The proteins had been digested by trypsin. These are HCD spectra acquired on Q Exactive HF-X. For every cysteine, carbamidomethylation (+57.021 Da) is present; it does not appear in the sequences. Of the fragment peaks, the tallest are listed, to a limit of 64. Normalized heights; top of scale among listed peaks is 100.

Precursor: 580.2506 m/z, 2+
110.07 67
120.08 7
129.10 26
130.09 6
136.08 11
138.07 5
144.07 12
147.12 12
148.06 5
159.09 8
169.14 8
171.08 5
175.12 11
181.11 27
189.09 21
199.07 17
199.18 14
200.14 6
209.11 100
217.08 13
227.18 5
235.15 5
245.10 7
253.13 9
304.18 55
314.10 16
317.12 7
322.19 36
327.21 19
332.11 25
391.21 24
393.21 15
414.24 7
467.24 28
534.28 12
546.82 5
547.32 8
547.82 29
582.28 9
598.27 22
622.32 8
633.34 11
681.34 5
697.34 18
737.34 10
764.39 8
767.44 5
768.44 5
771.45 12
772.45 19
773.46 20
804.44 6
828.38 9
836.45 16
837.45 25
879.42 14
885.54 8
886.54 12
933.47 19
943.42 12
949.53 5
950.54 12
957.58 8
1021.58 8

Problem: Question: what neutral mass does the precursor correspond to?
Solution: 1158.487 Da, found by subtracting 1.00728 from the m/z and multiplying the difference by 2.

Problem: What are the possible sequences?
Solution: DTDMVEM(+15.99)FR (near certain)

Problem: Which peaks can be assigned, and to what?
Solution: Imm-F = 120.08, y1 = 175.12, a2 = 189.09, b2-H2O = 199.07, b2 = 217.08, y2-H2O = 304.18, b3-H2O = 314.10, y2 = 322.19, b3 = 332.11, y4-CH4SO = 534.28, y4 = 598.27, y5-CH4SO = 633.34, y5 = 697.34, y6-CH4SO = 764.39, y6 = 828.38, y7-CH4SO = 879.42

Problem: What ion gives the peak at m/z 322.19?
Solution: You are looking at y2 at m/z 322.19, which corresponds to the last 2 residues (FR), charge 1+.

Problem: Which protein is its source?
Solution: DUF1456 domain-containing protein (BTBSAS_50117, A0A1D2LB35, Brochothrix thermosphacta), residues 18 to 26.

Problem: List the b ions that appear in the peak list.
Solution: b2 and b3.

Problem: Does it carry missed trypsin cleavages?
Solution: Missed cleavages: none.